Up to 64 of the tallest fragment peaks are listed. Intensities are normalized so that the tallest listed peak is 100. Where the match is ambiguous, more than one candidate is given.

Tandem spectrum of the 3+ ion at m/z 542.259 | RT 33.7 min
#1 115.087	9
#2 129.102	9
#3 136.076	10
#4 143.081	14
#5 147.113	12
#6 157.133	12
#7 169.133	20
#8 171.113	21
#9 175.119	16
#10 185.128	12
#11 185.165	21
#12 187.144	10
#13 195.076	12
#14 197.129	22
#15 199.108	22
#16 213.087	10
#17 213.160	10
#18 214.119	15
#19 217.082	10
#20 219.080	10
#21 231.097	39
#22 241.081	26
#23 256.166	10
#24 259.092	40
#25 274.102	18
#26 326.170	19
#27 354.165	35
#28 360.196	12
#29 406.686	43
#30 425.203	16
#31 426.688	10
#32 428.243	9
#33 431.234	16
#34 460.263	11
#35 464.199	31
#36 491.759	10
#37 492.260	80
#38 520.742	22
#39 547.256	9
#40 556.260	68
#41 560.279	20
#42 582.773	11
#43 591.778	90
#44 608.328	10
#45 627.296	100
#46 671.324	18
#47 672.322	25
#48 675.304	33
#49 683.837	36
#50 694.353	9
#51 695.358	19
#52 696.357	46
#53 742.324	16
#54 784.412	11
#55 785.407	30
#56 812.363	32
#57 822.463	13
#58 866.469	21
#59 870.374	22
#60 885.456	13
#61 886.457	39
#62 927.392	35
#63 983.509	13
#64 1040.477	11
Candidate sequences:
1. EEIAAALDHDEAAGGR: 99%
PTMs: none | Chemical formula: C66H105N21O27 | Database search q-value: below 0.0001 | Protein's organism: Paracoccus denitrificans | Neutral mass: 1623.755 Da
Identified fragments: 115.09 -> int. AA-CO, 143.08 -> int. AA, 157.13 -> int. IA-CO, 175.12 -> y1, 185.13 -> int. IA, 214.12 -> int. AAA, 231.10 -> a2, 241.08 -> b2-H2O, 256.17 -> int. IAA, 259.09 -> b2, 354.17 -> b3-H2O, 360.20 -> y4, 406.69 -> y8(2+), 425.20 -> b4-H2O, 431.23 -> y5, 464.20 -> y9(2+), 520.74 -> y10(2+), 547.26 -> y11-H2O(2+), 556.26 -> y11(2+), 560.28 -> y6, 582.77 -> y12-H2O(2+), 591.78 -> y12(2+), 627.30 -> y13(2+), 675.30 -> y7, 683.84 -> y14(2+), 812.36 -> y8, 927.39 -> y9, 1040.48 -> y10

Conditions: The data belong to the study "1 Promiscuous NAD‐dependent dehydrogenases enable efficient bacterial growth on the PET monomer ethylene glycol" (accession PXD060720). The biological source of the sample is Paracoccus denitrificans SD1. Sample details: material: cells. Protein digestion was performed with trypsin. MS/MS on Orbitrap Exploris 480, fragmentation by HCD.